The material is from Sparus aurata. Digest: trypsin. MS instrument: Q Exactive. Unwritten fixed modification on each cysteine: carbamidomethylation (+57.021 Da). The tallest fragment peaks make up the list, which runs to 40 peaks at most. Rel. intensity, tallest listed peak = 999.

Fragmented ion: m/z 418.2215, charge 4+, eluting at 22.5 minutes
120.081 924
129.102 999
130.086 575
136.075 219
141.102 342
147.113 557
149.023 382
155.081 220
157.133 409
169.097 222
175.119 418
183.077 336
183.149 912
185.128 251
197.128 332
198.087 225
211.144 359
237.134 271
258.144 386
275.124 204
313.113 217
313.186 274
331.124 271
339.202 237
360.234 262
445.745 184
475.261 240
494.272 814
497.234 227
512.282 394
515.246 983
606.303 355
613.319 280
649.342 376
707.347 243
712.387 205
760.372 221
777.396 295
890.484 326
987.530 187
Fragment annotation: 147.113 [y1 +K]; 512.282 [y4 +HVE]; 649.342 [y5 +H]; 777.396 [y6 +Q]; 890.484 [y7 +L]; 445.745 [y7++]; 987.530 [y8 +P]; 494.272 [y8++]; 185.128 [b2 +LA]; 313.186 [b3 +Q]; 515.246 [b5 +SD]; 129.102 [y1-H2O]; 130.086 [y1-NH3]; 258.144 [y2-H2O]; 760.372 [y6-NH3]; 497.234 [b5-H2O]; 157.133 [a2]; 141.102 [int PA-CO]; 169.097 [int PA]; 183.149 [int PL-CO]; 211.144 [int PL]; 237.134 [int HV]; 275.124 [int HH]; 313.113 [int QSD-H2O]; 331.124 [int QSD]; 339.202 [int PLQ]; 613.319 [int PLQHH]; 712.387 [int PLQHHV]
Ranking: {"LAQSDPAPLQHHVEK": "99%"}
Modifications: none
Calculated mass: 1668.8584 Da
Precursor mass error: -0.9 ppm
Intensity explained: 73%
Source protein: Transketolase (TKT, A0A671VZ43)
Protein positions: 187-201
Measured neutral mass: 1668.857 Da
Stretches of unproven order: L1-A2, S4-D5, P6-A7, H12-E14